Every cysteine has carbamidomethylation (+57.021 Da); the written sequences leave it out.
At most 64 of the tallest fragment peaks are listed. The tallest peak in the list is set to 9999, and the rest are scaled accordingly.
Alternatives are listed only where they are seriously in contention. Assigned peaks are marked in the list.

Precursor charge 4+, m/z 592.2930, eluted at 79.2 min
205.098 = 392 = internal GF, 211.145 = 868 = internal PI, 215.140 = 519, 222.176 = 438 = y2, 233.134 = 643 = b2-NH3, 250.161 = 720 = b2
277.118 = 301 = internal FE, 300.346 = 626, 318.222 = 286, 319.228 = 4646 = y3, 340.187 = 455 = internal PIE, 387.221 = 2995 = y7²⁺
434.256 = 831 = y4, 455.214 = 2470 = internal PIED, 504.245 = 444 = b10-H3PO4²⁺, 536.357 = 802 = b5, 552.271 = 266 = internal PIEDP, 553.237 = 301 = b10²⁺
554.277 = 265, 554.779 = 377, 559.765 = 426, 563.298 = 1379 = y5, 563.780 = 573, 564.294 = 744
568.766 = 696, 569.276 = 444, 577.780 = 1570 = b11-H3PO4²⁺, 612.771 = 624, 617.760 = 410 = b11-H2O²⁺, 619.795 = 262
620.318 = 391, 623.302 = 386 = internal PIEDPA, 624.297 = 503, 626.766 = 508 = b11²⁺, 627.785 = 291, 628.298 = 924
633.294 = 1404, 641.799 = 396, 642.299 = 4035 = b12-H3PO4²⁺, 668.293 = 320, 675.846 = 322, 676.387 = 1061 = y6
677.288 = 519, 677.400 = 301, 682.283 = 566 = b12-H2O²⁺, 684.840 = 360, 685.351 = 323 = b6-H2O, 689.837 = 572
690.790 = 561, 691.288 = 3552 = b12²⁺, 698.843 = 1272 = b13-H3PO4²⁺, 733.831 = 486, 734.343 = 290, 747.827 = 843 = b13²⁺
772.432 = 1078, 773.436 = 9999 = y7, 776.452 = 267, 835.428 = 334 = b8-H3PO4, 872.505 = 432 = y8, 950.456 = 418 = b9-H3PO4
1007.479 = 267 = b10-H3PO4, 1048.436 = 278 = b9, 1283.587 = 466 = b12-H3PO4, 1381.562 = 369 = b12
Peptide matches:
- SR(+6)GPK(+4)S(ph)DDDGFEIVPIEDPAK(+4) - 0.99
Modifications: a heavy SILAC label on R2, a SILAC label on K5, phosphorylation on S6 and a SILAC label on K21; Calculated mass: 2365.1386 Da; Share of listed intensity explained: 75%; Bond coverage: 13 of 20; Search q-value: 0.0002; Observed mass: 2365.143 Da; Order taken from the database: S1-R2, G3-K5, S6-D9, A20-K21

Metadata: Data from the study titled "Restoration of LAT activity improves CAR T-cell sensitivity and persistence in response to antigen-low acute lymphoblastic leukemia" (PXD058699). Derived from Homo sapiens. Conditions of this sample: strain: Jurkat (CD22BBz CAR clone) co-incubated with NALM6; material: cells; time: 15 min co-incubation; extract: phosphopeptides (TiO2 and Fe-NTA enrichment); fraction: high pH fraction 11. The enzyme used for digestion was trypsin. The fragmentation method was HCD, and the measurements were made on Q Exactive HF-X.